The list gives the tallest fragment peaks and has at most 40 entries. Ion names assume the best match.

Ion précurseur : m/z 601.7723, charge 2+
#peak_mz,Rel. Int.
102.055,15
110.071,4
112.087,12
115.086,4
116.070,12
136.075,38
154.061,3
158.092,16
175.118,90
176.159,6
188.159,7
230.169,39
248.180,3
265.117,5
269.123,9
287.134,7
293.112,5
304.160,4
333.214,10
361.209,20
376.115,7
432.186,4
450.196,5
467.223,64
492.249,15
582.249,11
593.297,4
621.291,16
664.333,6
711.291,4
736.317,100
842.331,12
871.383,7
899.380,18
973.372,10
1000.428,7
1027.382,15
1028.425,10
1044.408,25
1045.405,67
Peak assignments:
E immonium: 102.055
R-NH3 immonium: 112.087
Y immonium: 136.075
y1-NH3: 158.092
y1: 175.118
whole tag: 230.169
int. YE-CO: 265.117
y2-NH3: 287.134
int. YE: 293.112
y2: 304.160
a1: 333.214
b1: 361.209
int. MED: 376.115
y3-NH3: 450.196
y3: 467.223
b2: 492.249
y4: 582.249
a3: 593.297
b3: 621.291
y5: 711.291
b4: 736.317
y6: 842.331
a5: 871.383
b5: 899.380
a6: 1000.428
b6: 1028.425
Candidates: {"(tmt)-MMEDYER": "confident, 99%"}
Mods: a TMT 6/10/11-plex tag on the N-terminus
Calculated monoisotopic mass: 1201.5310 Da
Bond coverage: 6 of 6
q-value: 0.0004
Taxon: Nematostella vectensis
Precursor neutral mass: 1201.530 Da
Order taken from the database: none

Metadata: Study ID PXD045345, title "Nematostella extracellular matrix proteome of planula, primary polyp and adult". The sample was prepared from Nematostella vectensis. Sample details: material: decellularized mesoglea (extracellular matrix). Protease: trypsin. Acquired on Q Exactive.